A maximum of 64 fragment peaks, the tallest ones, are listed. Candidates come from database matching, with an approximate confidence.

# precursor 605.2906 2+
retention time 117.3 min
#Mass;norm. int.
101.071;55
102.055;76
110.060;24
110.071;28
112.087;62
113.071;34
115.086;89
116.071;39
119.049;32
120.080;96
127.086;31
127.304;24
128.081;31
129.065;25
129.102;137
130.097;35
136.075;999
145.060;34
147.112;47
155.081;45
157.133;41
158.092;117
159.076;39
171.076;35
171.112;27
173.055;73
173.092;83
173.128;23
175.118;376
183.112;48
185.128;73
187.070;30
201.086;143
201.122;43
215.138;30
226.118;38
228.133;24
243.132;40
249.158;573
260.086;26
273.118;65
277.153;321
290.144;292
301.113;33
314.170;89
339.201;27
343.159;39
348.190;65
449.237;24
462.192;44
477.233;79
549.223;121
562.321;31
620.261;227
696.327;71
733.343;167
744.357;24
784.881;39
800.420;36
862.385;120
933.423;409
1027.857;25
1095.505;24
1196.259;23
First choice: YLAEIASGDDR
P(correct): 0.99
Mods: none
Monoisotopic mass: 1208.5673 Da
Error: -0.6 ppm
Intensity explained: 77%
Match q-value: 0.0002
Neutral mass: 1208.567 Da
Fragment assignments:
ion	m/z
imm E	102.055
imm R-NH3	112.087
imm Y	136.075
internal-SG	145.060
internal-LA-CO	157.133
y1-NH3	158.092
internal-AS	159.076
internal-GD	173.055
internal-AE-CO	173.092
y1	175.118
internal-LA	185.128
internal-AE	201.086
internal-EI-CO	215.138
internal-EI	243.132
a2	249.158
internal-SGD	260.086
y2-NH3	273.118
b2	277.153
y2	290.144
internal-LAE	314.170
b3	348.190
a4	449.237
y4	462.192
b4	477.233
y5	549.223
y6	620.261
y7	733.343
y8	862.385
y9	933.423

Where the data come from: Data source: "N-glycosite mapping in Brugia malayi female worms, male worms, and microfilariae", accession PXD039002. The sample originates from Brugia malayi. Experimental condition: material: whole worms; time: adult male; treatment: PNGase F deglycosylation in 18O water; extract: total tryptic peptides (no enrichment). Protease used: trypsin. Mass spectrometer used: Q Exactive.